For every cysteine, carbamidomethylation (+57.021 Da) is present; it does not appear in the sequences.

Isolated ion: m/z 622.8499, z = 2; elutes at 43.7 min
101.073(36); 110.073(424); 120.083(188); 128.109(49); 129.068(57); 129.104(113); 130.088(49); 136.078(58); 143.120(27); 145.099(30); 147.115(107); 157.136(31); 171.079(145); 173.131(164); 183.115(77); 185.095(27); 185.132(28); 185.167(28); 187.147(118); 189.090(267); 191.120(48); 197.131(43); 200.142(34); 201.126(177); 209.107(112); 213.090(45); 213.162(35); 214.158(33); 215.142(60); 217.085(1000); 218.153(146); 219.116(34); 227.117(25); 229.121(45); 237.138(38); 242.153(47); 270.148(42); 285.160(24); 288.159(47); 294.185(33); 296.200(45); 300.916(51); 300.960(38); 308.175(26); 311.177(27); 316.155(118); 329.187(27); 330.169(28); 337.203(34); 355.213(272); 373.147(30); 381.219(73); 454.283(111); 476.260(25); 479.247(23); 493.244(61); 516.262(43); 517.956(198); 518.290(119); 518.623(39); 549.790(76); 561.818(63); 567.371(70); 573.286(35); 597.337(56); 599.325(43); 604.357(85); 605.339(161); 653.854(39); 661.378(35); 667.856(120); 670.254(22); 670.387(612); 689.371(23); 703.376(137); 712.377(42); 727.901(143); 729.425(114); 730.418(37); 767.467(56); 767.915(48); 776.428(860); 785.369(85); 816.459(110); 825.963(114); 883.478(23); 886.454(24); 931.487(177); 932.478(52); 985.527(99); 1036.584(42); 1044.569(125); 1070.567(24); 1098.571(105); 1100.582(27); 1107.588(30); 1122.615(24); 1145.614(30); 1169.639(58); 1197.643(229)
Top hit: VTLDSPTAALEK
Match probability: 90%
Also possible: none in contention
Calculated mass: 1243.6660 Da
Precursor mass error: +15.5 ppm
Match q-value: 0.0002
Neutral mass: 1243.685 Da
Order taken from the database: P6-E11
Fragment ions: 201.126 -> b2; 931.487 -> y9; 173.131 -> a2; 1044.569 -> y10; 729.425 -> y7; 129.104 -> y1-H2O; 816.459 -> y8; 147.115 -> y1; 183.115 -> b2-H2O; 130.088 -> y1-NH3; 296.200 -> b3-H2O; 1145.614 -> y11; 308.175 -> y6-NH3 2+
Likely co-fragmented peptide: TDVPDFRPGDTVIVHAK, charge 3, m/z 623.00; its peaks: 217.085 -> b2; 218.153 -> y2; 316.155 -> b3; 355.213 -> y3; 454.283 -> y4; 567.371 -> y5

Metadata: The protease used was trypsin. Peptides were fragmented with HCD and the spectra were recorded on Q Exactive HF-X.